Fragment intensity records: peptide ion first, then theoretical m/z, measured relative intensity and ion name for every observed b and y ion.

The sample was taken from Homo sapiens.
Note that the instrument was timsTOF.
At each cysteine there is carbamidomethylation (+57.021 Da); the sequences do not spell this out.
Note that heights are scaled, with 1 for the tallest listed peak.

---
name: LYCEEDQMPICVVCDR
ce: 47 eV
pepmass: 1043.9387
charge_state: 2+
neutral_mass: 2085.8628
mass: [290.1459, 437.1853, 450.1765, 549.2449, 566.2279, 648.3134, 695.2705, 808.3440, 810.2974, 938.3560, 1018.4808, 1069.3965, 1149.5214, 1277.5800]
int: [0.533, 0.637, 0.563, 1.000, 0.659, 0.496, 0.156, 0.711, 0.496, 0.519, 0.593, 0.385, 0.237, 0.156]
ann: ["y_2", "b_3", "y_3", "y_4", "b_4", "y_5", "b_5", "y_6", "b_6", "b_7", "y_8", "b_8", "y_9", "y_10"]

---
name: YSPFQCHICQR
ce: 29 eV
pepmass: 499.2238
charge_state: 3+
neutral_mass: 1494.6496
mass: [463.2082, 574.7581, 623.2824, 713.3511, 873.3818, 1001.4404]
int: [0.273, 0.556, 1.000, 0.980, 0.556, 0.737]
ann: ["y_3", "y_8(2+)", "b_5", "y_5", "y_6", "y_7"]

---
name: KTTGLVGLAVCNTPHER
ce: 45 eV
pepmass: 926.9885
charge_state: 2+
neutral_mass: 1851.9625
mass: [501.3031, 538.2732, 600.3715, 657.3930, 753.3638, 770.4771, 913.3945, 940.5826, 1012.4629, 1083.5000, 1196.5841, 1253.6056, 1412.7566]
int: [0.495, 0.226, 0.807, 0.591, 0.280, 0.559, 1.000, 0.656, 0.893, 0.925, 0.226, 0.312, 0.097]
ann: ["b_5", "y_4", "b_6", "b_7", "y_6", "b_8", "y_7", "b_10", "y_8", "y_9", "y_10", "y_11", "b_14"]